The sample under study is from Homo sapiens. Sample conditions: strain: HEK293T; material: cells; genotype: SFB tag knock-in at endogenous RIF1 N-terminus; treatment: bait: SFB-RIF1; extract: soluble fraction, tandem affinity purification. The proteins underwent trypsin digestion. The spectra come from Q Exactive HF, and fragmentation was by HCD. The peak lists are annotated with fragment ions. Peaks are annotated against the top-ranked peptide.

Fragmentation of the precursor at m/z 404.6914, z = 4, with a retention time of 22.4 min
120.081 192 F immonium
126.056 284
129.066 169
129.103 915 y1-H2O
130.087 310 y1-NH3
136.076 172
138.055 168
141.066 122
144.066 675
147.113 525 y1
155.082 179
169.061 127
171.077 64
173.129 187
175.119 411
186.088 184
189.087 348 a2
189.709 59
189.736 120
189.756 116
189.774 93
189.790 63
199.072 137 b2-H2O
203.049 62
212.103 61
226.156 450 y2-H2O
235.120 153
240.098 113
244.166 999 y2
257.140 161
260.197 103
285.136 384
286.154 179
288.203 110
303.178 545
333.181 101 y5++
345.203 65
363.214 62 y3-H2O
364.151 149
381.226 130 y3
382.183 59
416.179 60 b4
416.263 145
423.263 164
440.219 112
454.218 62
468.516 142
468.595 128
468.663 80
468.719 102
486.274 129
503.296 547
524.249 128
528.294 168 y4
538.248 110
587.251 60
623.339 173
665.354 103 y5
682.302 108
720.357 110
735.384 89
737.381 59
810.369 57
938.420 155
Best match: DTQAMKEM(+15.99)HFHPK
Confidence in the match: 0.50
Other candidates: DTQAM(+15.99)KEMHFHPK 0.50
Source protein: Pyruvate carboxylase, mitochondrial (PC, P11498)